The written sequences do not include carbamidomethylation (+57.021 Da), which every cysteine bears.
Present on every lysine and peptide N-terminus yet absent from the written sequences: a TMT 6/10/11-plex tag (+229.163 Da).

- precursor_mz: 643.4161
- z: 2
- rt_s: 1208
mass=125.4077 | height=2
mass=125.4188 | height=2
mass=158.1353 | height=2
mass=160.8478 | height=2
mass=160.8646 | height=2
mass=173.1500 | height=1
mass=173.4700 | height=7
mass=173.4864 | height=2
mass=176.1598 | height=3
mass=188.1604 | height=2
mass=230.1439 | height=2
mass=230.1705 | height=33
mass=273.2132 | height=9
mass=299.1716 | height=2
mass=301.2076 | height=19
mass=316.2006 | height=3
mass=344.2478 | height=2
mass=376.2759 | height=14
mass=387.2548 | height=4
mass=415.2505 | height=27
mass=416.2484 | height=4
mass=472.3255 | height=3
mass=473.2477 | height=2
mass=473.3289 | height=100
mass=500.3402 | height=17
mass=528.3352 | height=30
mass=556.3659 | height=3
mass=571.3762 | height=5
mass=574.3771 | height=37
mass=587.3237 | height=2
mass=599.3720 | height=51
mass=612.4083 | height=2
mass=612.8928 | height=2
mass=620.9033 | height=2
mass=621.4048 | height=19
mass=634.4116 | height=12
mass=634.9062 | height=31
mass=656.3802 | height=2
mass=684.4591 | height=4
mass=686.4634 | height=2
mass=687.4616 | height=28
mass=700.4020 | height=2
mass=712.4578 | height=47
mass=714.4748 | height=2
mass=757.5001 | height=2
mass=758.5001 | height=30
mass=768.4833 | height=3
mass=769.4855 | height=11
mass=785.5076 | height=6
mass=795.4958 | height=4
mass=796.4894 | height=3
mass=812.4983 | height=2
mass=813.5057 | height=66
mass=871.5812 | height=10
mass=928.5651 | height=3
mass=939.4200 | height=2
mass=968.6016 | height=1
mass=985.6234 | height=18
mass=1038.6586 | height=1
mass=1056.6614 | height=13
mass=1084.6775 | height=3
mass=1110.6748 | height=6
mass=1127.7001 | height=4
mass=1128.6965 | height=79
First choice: ANLALTPK
Chance of being right: 99%
Lower-ranked matches: none in contention
Modifications: only the fixed ones; Cleavages seen: 7 of 7; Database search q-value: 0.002; Source protein: Small ribosomal subunit protein uS3c (rps3, Q08365); Protein positions: 588-595; Measured neutral mass: 1284.818 Da; Residues the ladder does not order: none
Marked peaks:
m/z 230.1705: cleaved tag
m/z 273.2132: a1
m/z 299.1716: int(NLA)
m/z 301.2076: b1
m/z 376.2759: y1
m/z 387.2548: a2
m/z 415.2505: b2
m/z 473.3289: y2
m/z 500.3402: a3
m/z 528.3352: b3
m/z 556.3659: y3-H2O
m/z 571.3762: a4
m/z 574.3771: y3
m/z 599.3720: b4
m/z 634.4116: precursor-H2O++
m/z 634.9062: precursor-NH3++
m/z 684.4591: a5
m/z 687.4616: y4
m/z 712.4578: b5
m/z 758.5001: y5
m/z 785.5076: a6
m/z 795.4958: b6-H2O
m/z 813.5057: b6
m/z 871.5812: y6
m/z 968.6016: y7-NH3
m/z 985.6234: y7

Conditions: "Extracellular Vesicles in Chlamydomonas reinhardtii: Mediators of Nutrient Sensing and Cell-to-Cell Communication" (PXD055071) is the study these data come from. The sample comes from Chlamydomonas reinhardtii. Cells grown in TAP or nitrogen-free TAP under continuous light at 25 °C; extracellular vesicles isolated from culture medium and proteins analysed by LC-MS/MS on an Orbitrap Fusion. Conditions of this sample: material: extracellular vesicles from culture medium. The protein sample was treated with trypsin for digestion. Instrument: Orbitrap Fusion, HCD.